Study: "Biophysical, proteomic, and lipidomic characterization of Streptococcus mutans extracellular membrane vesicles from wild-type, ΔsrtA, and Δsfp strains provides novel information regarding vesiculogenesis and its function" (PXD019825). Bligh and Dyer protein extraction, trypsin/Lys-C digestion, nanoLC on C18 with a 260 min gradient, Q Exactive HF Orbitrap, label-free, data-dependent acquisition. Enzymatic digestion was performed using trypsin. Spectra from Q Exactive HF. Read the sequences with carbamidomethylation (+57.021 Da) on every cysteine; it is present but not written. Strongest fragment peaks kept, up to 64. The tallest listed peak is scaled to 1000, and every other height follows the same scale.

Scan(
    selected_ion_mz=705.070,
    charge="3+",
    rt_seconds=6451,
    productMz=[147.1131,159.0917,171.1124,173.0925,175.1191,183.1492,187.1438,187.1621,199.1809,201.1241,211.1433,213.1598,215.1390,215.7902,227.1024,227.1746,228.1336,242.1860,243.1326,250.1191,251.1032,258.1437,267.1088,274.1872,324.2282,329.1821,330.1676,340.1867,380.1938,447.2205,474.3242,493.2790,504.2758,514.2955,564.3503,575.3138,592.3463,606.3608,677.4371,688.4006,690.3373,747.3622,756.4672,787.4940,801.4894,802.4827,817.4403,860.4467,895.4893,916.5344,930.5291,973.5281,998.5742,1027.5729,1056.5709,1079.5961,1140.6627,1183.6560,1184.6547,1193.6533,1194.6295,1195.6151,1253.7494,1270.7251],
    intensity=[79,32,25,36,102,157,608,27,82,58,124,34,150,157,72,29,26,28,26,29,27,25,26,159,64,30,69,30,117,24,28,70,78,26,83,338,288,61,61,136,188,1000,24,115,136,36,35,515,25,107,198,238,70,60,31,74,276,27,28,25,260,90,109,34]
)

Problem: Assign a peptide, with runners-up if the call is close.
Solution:
* LKFEGLIEPIILGDATEVR	99%

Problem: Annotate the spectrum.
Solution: 747.3622: y7; 860.4467: y8; 575.3138: b5; 1140.6627: b10; 973.5281: y9; 930.5291: b8; 690.3373: y6; 274.1872: y2; 183.1492: PI-CO internal; 215.1390: IE-CO internal; 688.4006: b6; 801.4894: b7; 211.1433: PI internal; 1253.7494: b11; 175.1191: y1; 199.1809: LI-CO internal; 504.2758: y4; 227.1024: EP internal; 330.1676: TEV internal; 324.2282: PII internal; 1027.5729: b9; 173.0925: AT internal; 340.1867: IEP internal; 227.1746: LI internal; 1184.6547: y11 M+1; 242.1860: b2; 1183.6560: y11; 243.1326: IE internal; 514.2955: b9^2; 171.1124: GL internal; 447.2205: FEGL internal

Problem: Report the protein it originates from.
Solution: Phosphate acetyltransferase (pta, A0AAX1K515), residues 38 to 56.

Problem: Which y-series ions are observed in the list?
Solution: y1, y2, y4, y6, y7, y8, y9 and y11.

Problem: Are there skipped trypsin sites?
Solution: Count: 1. Location: after K2.

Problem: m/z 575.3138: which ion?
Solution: The peak at m/z 575.3138 is b5: the first 5 residues (LKFEG), charge 1+.